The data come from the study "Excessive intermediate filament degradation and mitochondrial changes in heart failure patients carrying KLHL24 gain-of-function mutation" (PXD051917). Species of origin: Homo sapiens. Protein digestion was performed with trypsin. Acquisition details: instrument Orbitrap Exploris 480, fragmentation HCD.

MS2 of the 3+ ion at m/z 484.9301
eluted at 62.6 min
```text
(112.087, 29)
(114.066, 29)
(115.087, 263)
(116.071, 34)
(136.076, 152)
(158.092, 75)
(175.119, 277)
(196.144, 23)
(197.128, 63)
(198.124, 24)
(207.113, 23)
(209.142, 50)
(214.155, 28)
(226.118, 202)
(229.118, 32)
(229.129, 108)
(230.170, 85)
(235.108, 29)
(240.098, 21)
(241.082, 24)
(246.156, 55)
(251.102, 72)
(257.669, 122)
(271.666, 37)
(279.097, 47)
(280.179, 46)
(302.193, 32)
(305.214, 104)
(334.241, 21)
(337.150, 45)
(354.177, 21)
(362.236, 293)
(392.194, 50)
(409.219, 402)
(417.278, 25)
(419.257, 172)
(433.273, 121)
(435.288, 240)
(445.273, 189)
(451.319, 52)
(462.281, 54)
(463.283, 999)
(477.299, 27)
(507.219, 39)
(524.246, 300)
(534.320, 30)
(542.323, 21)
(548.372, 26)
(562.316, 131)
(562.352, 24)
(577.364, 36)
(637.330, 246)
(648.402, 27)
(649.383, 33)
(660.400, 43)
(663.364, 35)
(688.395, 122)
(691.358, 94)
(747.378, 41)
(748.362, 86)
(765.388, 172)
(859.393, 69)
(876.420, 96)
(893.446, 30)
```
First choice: (tmtpro)-GTPQQIDYAR (high, 99%)
PTMs: a TMTpro tag on the N-terminus; Monoisotopic mass: 1451.7693 Da; Mass error: -0.6 ppm; Share of listed intensity explained: 71%; Cleavages seen: 9 of 9; From protein: Far upstream element-binding protein 1 (FUBP1, Q96AE4); Protein's organism: Homo sapiens
Fragment ions: 112.087 = imm R-NH3; 136.076 = imm Y; 158.092 = y1-NH3; 175.119 = y1; 198.124 = int(PQ-CO); 207.113 = int(YA-CO); 226.118 = int(PQ); 229.118 = int(ID); 229.129 = y2-NH3; 235.108 = int(YA); 246.156 = y2; 251.102 = int(DY-CO); 279.097 = int(DY); 305.214 = tag ion; 334.241 = a1; 354.177 = int(PQQ); 362.236 = b1; 392.194 = y3-NH3; 409.219 = y3; 435.288 = a2; 445.273 = b2-H2O; 463.283 = b2; 507.219 = y4-NH3; 524.246 = y4; 542.323 = b3-H2O; 637.330 = y5; 660.400 = a4; 688.395 = b4; 747.378 = y6-H2O; 748.362 = y6-NH3; 765.388 = y6; 876.420 = y7-NH3; 893.446 = y7